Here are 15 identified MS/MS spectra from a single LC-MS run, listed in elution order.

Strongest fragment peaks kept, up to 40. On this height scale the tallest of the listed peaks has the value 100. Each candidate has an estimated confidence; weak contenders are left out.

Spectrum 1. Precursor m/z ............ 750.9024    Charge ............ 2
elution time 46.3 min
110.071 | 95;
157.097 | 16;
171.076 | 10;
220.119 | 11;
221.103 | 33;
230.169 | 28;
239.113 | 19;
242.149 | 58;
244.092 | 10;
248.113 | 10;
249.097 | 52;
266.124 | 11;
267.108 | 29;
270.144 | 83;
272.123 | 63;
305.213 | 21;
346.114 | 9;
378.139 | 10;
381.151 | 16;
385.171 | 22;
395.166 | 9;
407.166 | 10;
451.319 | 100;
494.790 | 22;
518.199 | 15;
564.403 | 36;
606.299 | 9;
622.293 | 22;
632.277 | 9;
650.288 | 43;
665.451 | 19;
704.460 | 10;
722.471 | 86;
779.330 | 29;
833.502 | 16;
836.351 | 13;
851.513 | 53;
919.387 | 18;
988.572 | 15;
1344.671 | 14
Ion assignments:
ion	m/z
y1 +K(tmtpro)	451.319
y2 +I	564.403
y3 +T	665.451
y4 +G	722.471
y5 +E	851.513
y6 +H	988.572
y6^2	494.790
b2 +(ac)-AG	171.076
b3 +V	270.144
b4 +D	385.171
b6 +QH	650.288
b7 +E	779.330
b8 +G	836.351
y4-18	704.460
y5-18	833.502
b6-18	632.277
b9-18	919.387
a3	242.149
a6	622.293
int(GV)	157.097
int(HE-28)	239.113
int(DQ)	244.092
int(HE-18)	249.097
int(QH)	266.124
int(HE)	267.108
int(GVD)	272.123
int(DQH)	381.151
int(QHE)	395.166
imm. H	110.071
intact tag	305.213
Interpretation: (ac)-AGVDQHEGTIK(tmtpro)
Posterior probability: 99%
Also possible: none close
Modified residues: acetylation on the N-terminus and a TMTpro tag on K11; Molecular formula: C58[13C]7H106N16[15N]2O22; Precursor mass error: -0.1 ppm

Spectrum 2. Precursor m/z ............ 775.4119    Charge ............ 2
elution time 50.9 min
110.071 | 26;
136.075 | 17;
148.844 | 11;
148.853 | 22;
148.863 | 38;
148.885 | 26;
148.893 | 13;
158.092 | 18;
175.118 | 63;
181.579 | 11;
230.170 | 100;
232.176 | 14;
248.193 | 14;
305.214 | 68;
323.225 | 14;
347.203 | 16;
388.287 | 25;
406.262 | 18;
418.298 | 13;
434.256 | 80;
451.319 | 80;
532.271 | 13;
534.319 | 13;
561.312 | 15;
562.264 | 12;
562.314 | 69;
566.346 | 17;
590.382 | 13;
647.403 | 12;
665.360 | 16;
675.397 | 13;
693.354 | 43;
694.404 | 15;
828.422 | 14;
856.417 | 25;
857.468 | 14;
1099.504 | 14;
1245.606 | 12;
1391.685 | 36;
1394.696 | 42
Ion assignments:
ion	m/z
y1 +K(tmtpro)	451.319
y2 +D	566.346
y3 +Q	694.404
y4 +Y	857.468
b1 +(tmtpro)-E	434.256
b2 +Q	562.314
b3 +M	693.354
b4 +Y	856.417
b6 +QD	1099.504
a1	406.262
a2	534.319
a3	665.360
a4	828.422
imm. Y	136.075
intact tag	305.214
Interpretation: (tmtpro)-EQMYQDK(tmtpro)
Posterior probability: 99%
Also possible: none close
Modified residues: a TMTpro tag on the N-terminus and a TMTpro tag on K7; Molecular formula: C55[13C]14H110N12[15N]4O21S; Precursor mass error: -0.7 ppm

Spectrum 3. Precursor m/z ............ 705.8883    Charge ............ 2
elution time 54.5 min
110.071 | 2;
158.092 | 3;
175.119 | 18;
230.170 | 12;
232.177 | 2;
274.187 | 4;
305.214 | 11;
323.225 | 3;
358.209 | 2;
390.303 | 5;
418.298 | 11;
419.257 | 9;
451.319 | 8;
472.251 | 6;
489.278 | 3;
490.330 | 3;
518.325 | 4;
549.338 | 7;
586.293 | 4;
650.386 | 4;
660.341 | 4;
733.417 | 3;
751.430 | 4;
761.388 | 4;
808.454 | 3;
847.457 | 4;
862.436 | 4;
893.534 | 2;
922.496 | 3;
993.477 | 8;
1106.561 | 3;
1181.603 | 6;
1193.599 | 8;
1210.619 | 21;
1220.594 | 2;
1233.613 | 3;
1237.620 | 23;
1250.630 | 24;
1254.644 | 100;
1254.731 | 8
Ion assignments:
ion	m/z
y1 +R	175.119
y2 +V	274.187
y4 +NT	489.278
y6 +GN	660.341
y7 +T	761.388
y8 +T	862.436
y9 +M	993.477
b1 +(tmtpro)-L	418.298
b2 +M	549.338
b3 +T	650.386
b4 +T	751.430
b5 +G	808.454
b6 +N	922.496
y1-17	158.092
y3-17	358.209
y4-17	472.251
y5-17	586.293
b4-18	733.417
a1	390.303
intact tag	305.214
Interpretation: (tmtpro)-LMTTGNNTVR
Posterior probability: 99%
Also possible: none close
Modified residues: a TMTpro tag on the N-terminus; Molecular formula: C52[13C]7H104N16[15N]2O19S; Precursor mass error: -0.1 ppm

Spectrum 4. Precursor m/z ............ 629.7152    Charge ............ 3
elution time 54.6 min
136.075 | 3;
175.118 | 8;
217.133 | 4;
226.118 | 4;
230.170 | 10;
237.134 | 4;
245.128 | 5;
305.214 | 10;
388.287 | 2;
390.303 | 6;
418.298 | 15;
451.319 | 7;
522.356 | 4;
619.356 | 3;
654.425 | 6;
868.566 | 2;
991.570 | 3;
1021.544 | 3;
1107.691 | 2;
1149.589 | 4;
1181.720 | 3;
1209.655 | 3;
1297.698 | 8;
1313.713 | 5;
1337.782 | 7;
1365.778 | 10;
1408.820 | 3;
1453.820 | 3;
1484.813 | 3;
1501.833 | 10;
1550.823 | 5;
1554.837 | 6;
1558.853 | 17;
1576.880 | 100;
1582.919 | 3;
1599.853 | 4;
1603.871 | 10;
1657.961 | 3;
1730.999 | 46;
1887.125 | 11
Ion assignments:
ion	m/z
y1 +K(tmtpro)	451.319
y2 +A	522.356
y7	991.570
b1 +(tmtpro)-I	418.298
b10	1365.778
b3-17	654.425
a1	390.303
a10	1337.782
precursor	1887.125
intact tag	305.214
Interpretation: (tmtpro)-IPRPQPAATEAK(tmtpro)
Posterior probability: 90%
Also possible: none close
Modified residues: a TMTpro tag on the N-terminus and a TMTpro tag on K12; Molecular formula: C72[13C]14H145N19[15N]4O23; Precursor mass error: +0.2 ppm

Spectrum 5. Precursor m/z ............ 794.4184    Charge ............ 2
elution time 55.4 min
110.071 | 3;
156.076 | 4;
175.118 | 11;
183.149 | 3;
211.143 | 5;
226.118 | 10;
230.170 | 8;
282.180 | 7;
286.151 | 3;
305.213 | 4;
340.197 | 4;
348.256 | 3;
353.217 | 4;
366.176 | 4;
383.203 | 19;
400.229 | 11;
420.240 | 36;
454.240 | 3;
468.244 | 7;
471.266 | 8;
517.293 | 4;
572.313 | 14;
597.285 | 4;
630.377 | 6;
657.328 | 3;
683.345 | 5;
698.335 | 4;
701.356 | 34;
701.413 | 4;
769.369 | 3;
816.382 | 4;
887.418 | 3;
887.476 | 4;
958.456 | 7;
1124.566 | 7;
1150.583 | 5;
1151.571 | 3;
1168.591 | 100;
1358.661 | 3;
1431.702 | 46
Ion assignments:
ion	m/z
y1 +R	175.118
y3 +PQ	400.229
y4 +A	471.266
y5 +T	572.313
y6 +E	701.356
y7 +D	816.382
y8 +A	887.418
y9 +A	958.456
y11 +PL	1168.591
b1 +(tmtpro)-D	420.240
b2 +P	517.293
b3 +L	630.377
b4 +A	701.413
b6 +AD	887.476
y2-17	286.151
y3-17	383.203
y4-17	454.240
y6-18	683.345
y11-18	1150.583
y11-17	1151.571
int(PL-28)	183.149
int(PL)	211.143
int(PQ)	226.118
int(PLA)	282.180
int(PLAA)	353.217
int(PLAAD)	468.244
int(PLAADE)	597.285
intact tag	305.213
Interpretation: (tmtpro)-DPLAADETAPQR
Posterior probability: 99%
Also possible: none close
Modified residues: a TMTpro tag on the N-terminus; Molecular formula: C61[13C]7H111N17[15N]2O24; Precursor mass error: -0.2 ppm

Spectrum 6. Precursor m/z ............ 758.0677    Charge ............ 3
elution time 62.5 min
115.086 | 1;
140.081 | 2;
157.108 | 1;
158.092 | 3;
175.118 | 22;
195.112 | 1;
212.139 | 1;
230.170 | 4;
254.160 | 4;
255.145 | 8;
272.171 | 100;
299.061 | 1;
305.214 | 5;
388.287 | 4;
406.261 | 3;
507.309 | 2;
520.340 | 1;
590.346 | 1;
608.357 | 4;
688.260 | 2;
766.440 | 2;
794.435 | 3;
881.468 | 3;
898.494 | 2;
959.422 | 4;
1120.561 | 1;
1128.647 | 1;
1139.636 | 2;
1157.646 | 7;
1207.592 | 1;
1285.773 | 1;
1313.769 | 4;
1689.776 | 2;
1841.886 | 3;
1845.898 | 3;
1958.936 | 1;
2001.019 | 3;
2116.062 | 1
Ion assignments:
ion	m/z
y1 +R	175.118
y2 +P	272.171
y8	959.422
b1 +(tmtpro)-T	406.261
b2 +T	507.309
b3 +T	608.357
b4 +W	794.435
b5 +S	881.468
b6 +K(tmtpro)	1313.769
b12	2001.019
y1-18	157.108
y1-17	158.092
y2-18	254.160
y2-17	255.145
b3-18	590.346
a4	766.440
a6	1285.773
int(SK(tmtpro))	520.340
int(PTMQDD)	688.260
intact tag	305.214
Interpretation: (tmtpro)-TTTWSK(tmtpro)PTMQDDPR
Posterior probability: 99%
Also possible: none close
Modified residues: a TMTpro tag on the N-terminus and a TMTpro tag on K6; Molecular formula: C86[13C]14H160N22[15N]4O31S; Precursor mass error: -0.1 ppm

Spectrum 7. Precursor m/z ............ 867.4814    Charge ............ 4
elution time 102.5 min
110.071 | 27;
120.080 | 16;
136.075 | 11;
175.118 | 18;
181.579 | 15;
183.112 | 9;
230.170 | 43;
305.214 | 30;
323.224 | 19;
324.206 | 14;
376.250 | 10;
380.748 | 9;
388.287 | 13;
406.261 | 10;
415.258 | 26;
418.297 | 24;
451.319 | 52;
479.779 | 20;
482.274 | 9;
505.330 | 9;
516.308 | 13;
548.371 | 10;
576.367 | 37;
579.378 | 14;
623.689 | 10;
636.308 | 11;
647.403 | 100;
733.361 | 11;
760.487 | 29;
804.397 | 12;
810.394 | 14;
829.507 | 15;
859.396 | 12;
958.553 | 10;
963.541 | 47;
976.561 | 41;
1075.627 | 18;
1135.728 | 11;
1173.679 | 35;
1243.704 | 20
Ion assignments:
ion	m/z
y1 +K(tmtpro)	451.319
y2 +Q	579.378
y6	963.541
y6^2	482.274
y8 +PL	1173.679
b1 +(tmtpro)-L	418.297
b2 +S	505.330
b3 +A	576.367
b4 +A	647.403
b5 +I	760.487
b7 +SE	976.561
b8 +V	1075.627
b6-18	829.507
b7-18	958.553
a3	548.371
imm. H	110.071
intact tag	305.214
Interpretation: (tmtpro)-LSAAISEVVSQTPAPSTHAAAPLPGTEQK(tmtpro)
Posterior probability: 90%
Also possible: none close
Modified residues: a TMTpro tag on the N-terminus and a TMTpro tag on K29; Molecular formula: C140[13C]14H254N36[15N]4O49; Precursor mass error: +0.0 ppm

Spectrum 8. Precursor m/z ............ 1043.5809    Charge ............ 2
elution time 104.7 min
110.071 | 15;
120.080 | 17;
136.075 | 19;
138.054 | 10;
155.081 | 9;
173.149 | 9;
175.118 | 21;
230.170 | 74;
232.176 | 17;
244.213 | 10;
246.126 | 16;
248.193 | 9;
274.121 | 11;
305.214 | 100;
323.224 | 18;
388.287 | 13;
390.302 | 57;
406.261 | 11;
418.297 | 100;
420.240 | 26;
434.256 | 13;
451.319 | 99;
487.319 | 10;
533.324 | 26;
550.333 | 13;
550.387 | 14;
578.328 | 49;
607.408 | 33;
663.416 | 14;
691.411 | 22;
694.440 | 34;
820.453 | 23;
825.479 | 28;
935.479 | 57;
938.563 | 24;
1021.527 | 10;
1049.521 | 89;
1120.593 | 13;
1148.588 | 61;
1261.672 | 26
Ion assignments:
ion	m/z
y1 +K(tmtpro)	451.319
y2 +V	550.387
y3 +G	607.408
y4 +S	694.440
y5 +M	825.479
y6 +L	938.563
b1 +(tmtpro)-I	418.297
b2 +C(cam)	578.328
b3 +L	691.411
b4 +E	820.453
b5 +D	935.479
b6 +N	1049.521
b7 +V	1148.588
b8 +L	1261.672
a1	390.302
a2	550.333
a3	663.416
a6	1021.527
a7	1120.593
int(C(cam)L-28)	246.126
int(C(cam)L)	274.121
intact tag	305.214
Interpretation: (tmtpro)-IC(cam)LEDNVLMSGVK(tmtpro)
Posterior probability: 99%
Also possible: none close
Modified residues: a TMTpro tag on the N-terminus, carbamidomethylation on C2 and a TMTpro tag on K13; Molecular formula: C78[13C]14H158N18[15N]4O27S2; Precursor mass error: +0.6 ppm

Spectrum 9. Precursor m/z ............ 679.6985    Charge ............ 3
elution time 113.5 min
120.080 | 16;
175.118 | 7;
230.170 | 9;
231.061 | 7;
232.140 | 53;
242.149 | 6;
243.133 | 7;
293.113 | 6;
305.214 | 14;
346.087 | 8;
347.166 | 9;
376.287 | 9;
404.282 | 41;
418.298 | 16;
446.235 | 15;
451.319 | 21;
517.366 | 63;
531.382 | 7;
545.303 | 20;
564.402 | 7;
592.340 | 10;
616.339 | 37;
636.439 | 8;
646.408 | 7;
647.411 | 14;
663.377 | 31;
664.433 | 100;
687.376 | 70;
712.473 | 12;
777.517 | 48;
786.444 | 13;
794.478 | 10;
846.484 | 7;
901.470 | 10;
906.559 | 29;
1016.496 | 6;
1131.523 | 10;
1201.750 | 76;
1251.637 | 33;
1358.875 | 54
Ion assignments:
ion	m/z
y1 +R	175.118
y2 +G	232.140
y3 +D	347.166
y4 +V	446.235
y5 +V	545.303
y6 +A	616.339
y7 +A	687.376
y8 +V	786.444
y9 +D	901.470
y10 +D	1016.496
y11 +D	1131.523
b1 +(tmtpro)-V	404.282
b2 +I	517.366
b3 +F	664.433
b4 +L	777.517
b5 +E	906.559
b8 +DDD	1251.637
a1	376.287
a3	636.439
int(DD)	231.061
int(VAA)	242.149
int(LE)	243.133
int(DDD)	346.087
imm. F	120.080
intact tag	305.214
Interpretation: (tmtpro)-VIFLEDDDVAAVVDGR
Posterior probability: 99%
Also possible: none close
Modified residues: a TMTpro tag on the N-terminus; Molecular formula: C84[13C]7H146N20[15N]2O30; Precursor mass error: -0.7 ppm

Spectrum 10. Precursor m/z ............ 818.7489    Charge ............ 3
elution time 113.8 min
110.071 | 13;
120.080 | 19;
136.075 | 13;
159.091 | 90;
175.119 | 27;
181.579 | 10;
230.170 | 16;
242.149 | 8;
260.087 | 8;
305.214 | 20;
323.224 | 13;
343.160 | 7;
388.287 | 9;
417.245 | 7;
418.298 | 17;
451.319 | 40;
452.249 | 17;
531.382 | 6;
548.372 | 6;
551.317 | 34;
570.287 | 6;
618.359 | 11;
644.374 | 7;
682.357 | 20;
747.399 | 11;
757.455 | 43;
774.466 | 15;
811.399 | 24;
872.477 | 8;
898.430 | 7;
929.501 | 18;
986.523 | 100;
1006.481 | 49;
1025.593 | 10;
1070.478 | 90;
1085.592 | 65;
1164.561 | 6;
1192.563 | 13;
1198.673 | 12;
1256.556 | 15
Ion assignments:
ion	m/z
y1 +R	175.119
y3 +LE	417.245
y5 +QV	644.374
y6 +L	757.455
y7 +D	872.477
y8 +G	929.501
y9 +G	986.523
y10 +V	1085.592
y11 +L	1198.673
b1 +(tmtpro)-M(ox)	452.249
b2 +V	551.317
b3 +M	682.357
b4 +E	811.399
b5 +S	898.430
b7 +GD	1070.478
b8 +W	1256.556
b3-64	618.359
b4-64	747.399
b7-64	1006.481
b8-64	1192.563
int(LQ)	242.149
int(SGD)	260.087
int(GGDL)	343.160
imm. W	159.091
intact tag	305.214
Interpretation: (tmtpro)-M(ox)VMESGDWLVGGDLQVLER
Posterior probability: 99%
Also possible: none close
Modified residues: a TMTpro tag on the N-terminus and oxidation on M1; Molecular formula: C100[13C]7H173N25[15N]2O34S2; Precursor mass error: -0.3 ppm

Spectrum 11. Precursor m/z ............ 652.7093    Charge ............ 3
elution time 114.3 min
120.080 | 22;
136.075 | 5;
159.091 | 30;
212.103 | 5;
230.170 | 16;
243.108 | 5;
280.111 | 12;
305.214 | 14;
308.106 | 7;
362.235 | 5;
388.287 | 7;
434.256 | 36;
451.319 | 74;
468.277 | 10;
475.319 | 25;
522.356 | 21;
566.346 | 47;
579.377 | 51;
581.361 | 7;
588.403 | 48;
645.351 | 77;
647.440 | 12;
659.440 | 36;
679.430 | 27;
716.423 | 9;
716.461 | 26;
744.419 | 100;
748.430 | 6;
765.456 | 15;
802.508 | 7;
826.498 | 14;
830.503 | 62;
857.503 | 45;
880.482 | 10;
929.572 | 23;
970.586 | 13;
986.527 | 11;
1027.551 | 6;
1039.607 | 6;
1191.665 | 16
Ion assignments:
ion	m/z
y1 +K(tmtpro)	451.319
y2 +A	522.356
y3 +G	579.377
y4 +W	765.456
y5 +D	880.482
y6 +F	1027.551
b1 +(tmtpro)-G	362.235
b2 +L	475.319
b3 +L	588.403
b4 +A	659.440
b5 +G	716.461
b6 +N	830.503
b7 +V	929.572
b9 +FD	1191.665
y4-17	748.430
a6	802.508
int(AGN)	243.108
imm. F	120.080
imm. W	159.091
intact tag	305.214
Interpretation: (tmtpro)-GLLAGNVFDWGAK(tmtpro)
Posterior probability: 99%
Also possible: none close
Modified residues: a TMTpro tag on the N-terminus and a TMTpro tag on K13; Molecular formula: C79[13C]14H144N18[15N]4O23; Precursor mass error: -3.3 ppm

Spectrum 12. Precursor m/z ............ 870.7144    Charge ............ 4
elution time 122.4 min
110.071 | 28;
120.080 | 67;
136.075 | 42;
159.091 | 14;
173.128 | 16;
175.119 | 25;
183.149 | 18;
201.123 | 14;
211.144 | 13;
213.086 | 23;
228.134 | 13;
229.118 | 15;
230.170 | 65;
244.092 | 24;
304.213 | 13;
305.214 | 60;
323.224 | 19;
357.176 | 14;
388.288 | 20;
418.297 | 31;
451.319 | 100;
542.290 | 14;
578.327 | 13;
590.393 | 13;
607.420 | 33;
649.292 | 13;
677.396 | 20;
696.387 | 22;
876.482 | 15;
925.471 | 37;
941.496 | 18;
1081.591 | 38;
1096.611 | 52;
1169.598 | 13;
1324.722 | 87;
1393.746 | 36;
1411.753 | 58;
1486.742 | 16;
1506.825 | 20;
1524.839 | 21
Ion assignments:
ion	m/z
y1 +K(tmtpro)	451.319
y2 +R	607.420
y2^2	304.213
y6	1081.591
y9 +FEE	1486.742
b4	1096.611
b6 +LD	1324.722
b7 +S	1411.753
b8 +L	1524.839
b10^2 +IN	876.482
y2-17	590.393
b7-18	1393.746
b8-18	1506.825
int(SL-28)	173.128
int(SL)	201.123
int(PD)	213.086
int(IN)	228.134
int(DL)	229.118
int(NE)	244.092
int(INE)	357.176
imm. F	120.080
intact tag	305.214
Interpretation: (tmtpro)-K(tmtpro)EDDLDSLINEIFEEPDFDRK(tmtpro)
Posterior probability: 90%
Also possible: none close
Modified residues: a TMTpro tag on the N-terminus, a TMTpro tag on K1 and a TMTpro tag on K21; Molecular formula: C136[13C]21H246N30[15N]6O51; Precursor mass error: -0.1 ppm

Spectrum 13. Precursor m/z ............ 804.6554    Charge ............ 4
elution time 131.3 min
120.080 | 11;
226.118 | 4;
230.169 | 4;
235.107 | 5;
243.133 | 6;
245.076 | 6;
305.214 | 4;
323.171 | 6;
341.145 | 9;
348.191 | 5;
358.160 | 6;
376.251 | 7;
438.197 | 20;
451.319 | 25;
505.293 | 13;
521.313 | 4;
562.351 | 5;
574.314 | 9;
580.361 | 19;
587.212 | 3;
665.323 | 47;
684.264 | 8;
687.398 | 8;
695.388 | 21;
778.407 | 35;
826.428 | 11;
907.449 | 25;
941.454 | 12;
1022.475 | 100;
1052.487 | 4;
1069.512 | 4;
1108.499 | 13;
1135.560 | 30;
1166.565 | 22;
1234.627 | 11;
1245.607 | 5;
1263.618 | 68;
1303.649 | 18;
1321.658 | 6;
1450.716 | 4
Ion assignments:
ion	m/z
y1 +K(tmtpro)	451.319
y2 +E	580.361
y3 +D	695.388
y4 +M	826.428
y5 +D	941.454
y6 +Q	1069.512
y7 +P	1166.565
y8 +P	1263.618
b1 +(tmtpro)-A	376.251
b2 +E	505.293
b3 +C(cam)	665.323
b4 +L	778.407
b5 +E	907.449
b6 +D	1022.475
b7 +L	1135.560
b8 +V	1234.627
b9 +S	1321.658
y2-18	562.351
y6-17	1052.487
y8-18	1245.607
b9-18	1303.649
b10-18	1450.716
int(PQ)	226.118
int(SF)	235.107
int(LE)	243.133
int(ED)	245.076
int(PPQ)	323.171
int(PQD)	341.145
int(SFI)	348.191
int(LED)	358.160
int(PPQD)	438.197
int(PQDMD)	587.212
int(PPQDMD)	684.264
imm. F	120.080
intact tag	305.214
Interpretation: (tmtpro)-AEC(cam)LEDLVSFIIEEPPQDMDEK(tmtpro)
Posterior probability: 99%
Also possible: none close
Modified residues: a TMTpro tag on the N-terminus, carbamidomethylation on C3 and a TMTpro tag on K22; Molecular formula: C128[13C]14H225N27[15N]4O48S2; Precursor mass error: +0.4 ppm

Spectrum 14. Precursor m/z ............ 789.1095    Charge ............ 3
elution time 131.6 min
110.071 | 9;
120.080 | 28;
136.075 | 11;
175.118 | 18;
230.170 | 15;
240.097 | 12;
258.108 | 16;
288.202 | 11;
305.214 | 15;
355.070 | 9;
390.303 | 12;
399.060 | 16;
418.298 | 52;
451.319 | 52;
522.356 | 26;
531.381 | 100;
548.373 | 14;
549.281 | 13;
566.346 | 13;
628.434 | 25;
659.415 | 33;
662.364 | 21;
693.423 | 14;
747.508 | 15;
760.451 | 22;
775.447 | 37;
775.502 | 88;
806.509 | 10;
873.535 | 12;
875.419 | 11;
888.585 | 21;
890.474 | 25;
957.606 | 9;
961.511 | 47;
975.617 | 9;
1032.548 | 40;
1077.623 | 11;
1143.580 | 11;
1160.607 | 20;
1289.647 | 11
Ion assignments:
ion	m/z
y1 +R	175.118
y5	549.281
y6 +L	662.364
y7 +I	775.447
y8 +D	890.474
y9 +A	961.511
y10 +A	1032.548
y11 +Q	1160.607
y12 +E	1289.647
b1 +(tmtpro)-I	418.298
b2 +L	531.381
b3 +P	628.434
b4 +F	775.502
b5 +L	888.585
b6 +S	975.617
y11-17	1143.580
b6-18	957.606
a1	390.303
a4	747.508
int(EQ-18)	240.097
int(EQ)	258.108
imm. F	120.080
intact tag	305.214
Interpretation: (tmtpro)-ILPFLSTEQAADILMATAR
Posterior probability: 99%
Also possible: none close
Modified residues: a TMTpro tag on the N-terminus; Molecular formula: C100[13C]7H178N24[15N]2O31S; Precursor mass error: +0.8 ppm
Likely co-fragmented peptide: (tmtpro)-VQEVIFGLALLNSSSPDLR, 3+, precursor 788.12. Ions: y2 288.202, b4 760.451, b5 873.535, y8 875.419, b7 1077.623

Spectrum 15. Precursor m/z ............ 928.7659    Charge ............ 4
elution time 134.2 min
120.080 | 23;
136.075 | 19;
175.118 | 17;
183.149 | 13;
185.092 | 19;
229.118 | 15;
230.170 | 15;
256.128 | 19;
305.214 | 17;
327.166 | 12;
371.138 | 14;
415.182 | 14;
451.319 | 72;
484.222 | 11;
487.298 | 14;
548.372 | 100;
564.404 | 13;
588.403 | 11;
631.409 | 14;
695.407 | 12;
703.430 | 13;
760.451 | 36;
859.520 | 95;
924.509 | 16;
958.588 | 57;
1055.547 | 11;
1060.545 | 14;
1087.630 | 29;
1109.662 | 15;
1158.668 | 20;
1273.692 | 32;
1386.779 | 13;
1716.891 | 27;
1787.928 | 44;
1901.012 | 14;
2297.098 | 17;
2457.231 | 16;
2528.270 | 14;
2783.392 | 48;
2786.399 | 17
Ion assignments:
ion	m/z
y1 +K(tmtpro)	451.319
y2 +P	548.372
y3 +M(ox)	695.407
b3 +(tmtpro)-GLI	588.403
b4 +D	703.430
b5 +G	760.451
b6 +V	859.520
b7 +V	958.588
b8 +E	1087.630
b9 +A	1158.668
b10 +D	1273.692
b11 +L	1386.779
y3-64	631.409
precursor-17^4	924.509
int(ID)	229.118
int(VEAD)	415.182
imm. F	120.080
imm. Y	136.075
intact tag	305.214
Interpretation: (tmtpro)-GLIDGVVEADLVEALQEFGPISYVVVM(ox)PK(tmtpro)
Posterior probability: 90%
Also possible: none close
Modified residues: a TMTpro tag on the N-terminus, oxidation on M27 and a TMTpro tag on K29; Molecular formula: C158[13C]14H277N33[15N]4O50S; Precursor mass error: +0.1 ppm

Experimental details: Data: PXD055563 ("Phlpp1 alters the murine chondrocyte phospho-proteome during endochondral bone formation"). In terms of species, the sample is from Mus musculus. Conditions of this sample: material: chondrocytes; extract: total protein (unenriched); fraction: 10. Enzyme used for proteolysis: trypsin. Tandem mass spectra were obtained on Orbitrap Fusion Lumos.